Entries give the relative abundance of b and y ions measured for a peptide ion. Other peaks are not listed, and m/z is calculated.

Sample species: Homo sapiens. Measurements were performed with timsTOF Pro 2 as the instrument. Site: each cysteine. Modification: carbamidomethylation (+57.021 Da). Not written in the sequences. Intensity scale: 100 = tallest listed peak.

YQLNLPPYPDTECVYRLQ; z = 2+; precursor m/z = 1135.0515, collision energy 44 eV
405.213 ... 61% [b3]; 632.340 ... 100% [b5]; 838.424 ... 58% [y6]
989.509 ... 84% [b8]; 1280.594 ... 32% [y10]; 1540.710 ... 46% [y12]
1637.763 ... 31% [y13]

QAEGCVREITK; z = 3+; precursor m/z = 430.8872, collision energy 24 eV
373.232 ... 36% [y6++]; 401.187 ... 44% [b7++]; 481.758 ... 100% [y8++]
490.287 ... 30% [y4]; 546.279 ... 56% [y9++]; 572.774 ... 54% [b10++]
581.798 ... 67% [y10++]; 646.388 ... 37% [y5]; 905.487 ... 27% [y7]

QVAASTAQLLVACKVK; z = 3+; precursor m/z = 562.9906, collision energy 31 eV
352.710 ... 85% [y6++]; 409.252 ... 62% [y7++]; 529.823 ... 45% [y9++]
534.307 ... 43% [y4]; 565.342 ... 57% [y10++]; 605.344 ... 49% [y5]
629.325 ... 50% [b7]; 659.382 ... 96% [y12++]; 694.900 ... 80% [y13++]
704.412 ... 41% [y6]; 730.419 ... 100% [y14++]; 757.384 ... 38% [b8]
779.953 ... 78% [y15++]; 817.496 ... 59% [y7]; 930.581 ... 99% [y8]
983.552 ... 30% [b10]; 1058.639 ... 62% [y9]; 1153.658 ... 66% [b12]
1230.724 ... 52% [y11]; 1317.756 ... 22% [y12]

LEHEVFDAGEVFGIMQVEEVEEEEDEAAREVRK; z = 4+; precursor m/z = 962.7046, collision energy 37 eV
499.733 ... 26% [b9++]; 564.254 ... 63% [b10++]; 608.304 ... 32% [b5]
613.788 ... 87% [b11++]; 666.331 ... 66% [y11++]; 687.322 ... 75% [b12++]
715.833 ... 100% [b13++]; 772.375 ... 65% [b14++]; 795.374 ... 64% [y13++]
837.895 ... 51% [b15++]; 844.908 ... 58% [y14++]; 870.399 ... 43% [b7]
901.925 ... 36% [b16++]; 909.429 ... 62% [y15++]; 941.436 ... 29% [b8]
951.459 ... 43% [b17++]; 973.951 ... 60% [y16++]; 998.458 ... 24% [b9]
1015.980 ... 62% [b18++]; 1023.485 ... 57% [y17++]; 1080.501 ... 53% [b19++]
1087.514 ... 64% [y18++]; 1127.500 ... 30% [b10]; 1153.034 ... 82% [y19++]
1209.576 ... 44% [y20++]; 1226.569 ... 34% [b11]; 1238.087 ... 63% [y21++]
1311.621 ... 84% [y22++]; 1373.637 ... 29% [b12]; 1674.783 ... 12% [b15]

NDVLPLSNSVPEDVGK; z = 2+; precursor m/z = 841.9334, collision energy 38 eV
230.077 ... 29% [b2]; 329.146 ... 57% [b3]; 418.230 ... 19% [y4]
442.230 ... 100% [b4]; 539.282 ... 40% [b5]; 644.325 ... 77% [y6]
743.393 ... 15% [y7]; 830.425 ... 24% [y8]; 940.473 ... 33% [b9]
944.468 ... 24% [y9]; 1031.500 ... 18% [y10]; 1039.542 ... 18% [b10]
1144.584 ... 25% [y11]; 1241.637 ... 34% [y12]; 1354.721 ... 17% [y13]
1479.733 ... 17% [b14]

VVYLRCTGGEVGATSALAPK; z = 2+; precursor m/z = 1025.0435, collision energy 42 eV
244.166 ... 67% [y2]; 315.203 ... 88% [y3]; 428.287 ... 98% [y4]
499.324 ... 72% [y5]; 586.356 ... 72% [y6]; 631.393 ... 100% [b5]
758.441 ... 10% [y8]; 815.462 ... 60% [y9]; 892.471 ... 46% [b7]
1100.595 ... 75% [y12]; 1135.556 ... 69% [b10]; 1234.625 ... 46% [b11]
1418.694 ... 32% [y15]